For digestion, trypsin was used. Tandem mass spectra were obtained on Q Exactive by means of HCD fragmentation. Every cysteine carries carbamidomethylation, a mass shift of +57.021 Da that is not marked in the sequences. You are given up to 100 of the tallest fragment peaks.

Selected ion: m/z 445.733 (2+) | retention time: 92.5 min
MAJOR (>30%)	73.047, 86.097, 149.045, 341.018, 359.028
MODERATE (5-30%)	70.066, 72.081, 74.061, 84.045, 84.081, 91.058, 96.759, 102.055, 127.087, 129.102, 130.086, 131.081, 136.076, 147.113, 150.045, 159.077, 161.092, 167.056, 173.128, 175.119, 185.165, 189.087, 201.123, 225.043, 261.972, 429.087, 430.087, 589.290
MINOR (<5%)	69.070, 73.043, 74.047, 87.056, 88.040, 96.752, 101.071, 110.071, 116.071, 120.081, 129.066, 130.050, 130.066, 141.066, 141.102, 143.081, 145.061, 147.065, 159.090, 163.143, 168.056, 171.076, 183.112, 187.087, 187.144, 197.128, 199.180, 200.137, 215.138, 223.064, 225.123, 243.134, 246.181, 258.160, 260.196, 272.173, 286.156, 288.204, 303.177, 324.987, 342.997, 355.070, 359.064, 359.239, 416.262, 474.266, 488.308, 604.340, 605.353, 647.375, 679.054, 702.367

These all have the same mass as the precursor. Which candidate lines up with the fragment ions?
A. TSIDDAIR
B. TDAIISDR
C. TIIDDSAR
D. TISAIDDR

Selected: A, TSIDDAIR.

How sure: almost certain, 99%
Annotated peaks:
- 175.119: y1 +R
- 288.204: y2 +I
- 359.239: y3 +A
- 474.266: y4 +D
- 589.290: y5 +D
- 702.367: y6 +I
- 189.087: b2 +TS
- 171.076: b2-H2O
- 74.061: a1
- 161.092: a2
- 86.097: Imm-L/I
- 88.040: Imm-D